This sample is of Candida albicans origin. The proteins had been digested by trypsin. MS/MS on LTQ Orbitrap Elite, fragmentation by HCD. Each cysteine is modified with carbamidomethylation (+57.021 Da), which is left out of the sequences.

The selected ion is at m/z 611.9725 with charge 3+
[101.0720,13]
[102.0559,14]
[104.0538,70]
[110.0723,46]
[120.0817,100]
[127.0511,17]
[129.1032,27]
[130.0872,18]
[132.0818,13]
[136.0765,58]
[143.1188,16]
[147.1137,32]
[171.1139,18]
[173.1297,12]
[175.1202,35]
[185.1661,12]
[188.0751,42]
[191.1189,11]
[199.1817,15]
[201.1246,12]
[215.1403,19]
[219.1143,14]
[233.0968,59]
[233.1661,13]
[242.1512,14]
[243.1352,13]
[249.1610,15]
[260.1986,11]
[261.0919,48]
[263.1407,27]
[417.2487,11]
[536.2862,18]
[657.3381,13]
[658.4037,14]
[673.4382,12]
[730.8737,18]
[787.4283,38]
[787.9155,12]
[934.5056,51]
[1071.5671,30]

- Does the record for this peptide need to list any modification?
  None.

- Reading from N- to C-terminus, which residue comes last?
  Arginine (R)

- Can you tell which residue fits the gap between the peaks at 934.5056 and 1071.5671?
  Between the peaks lies a gap of 137.0615, matching histidine (H), for which the residue mass is 137.0589.

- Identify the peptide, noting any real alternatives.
  * MELFNQHFEQLLER (99%)

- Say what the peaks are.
  imm F (120.0817); imm M (104.0538); a2 (233.0968); y7 (934.5056); b2 (261.0919); imm H (110.0723); y1 (175.1202); y8 (1071.5671); internal EL-CO (215.1403); y11++ (730.8737); y8++ (536.2862); imm E (102.0559); internal QL (242.1512); imm Q (101.0720); internal EL (243.1352); y10++ (657.3381); y3 (417.2487)

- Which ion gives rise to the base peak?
  Ion imm F is the peak at m/z 120.0817: the immonium ion of phenylalanine.

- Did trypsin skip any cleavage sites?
  The peptide contains none.

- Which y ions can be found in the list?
  y1, y3, y7, y8, y10 and y11.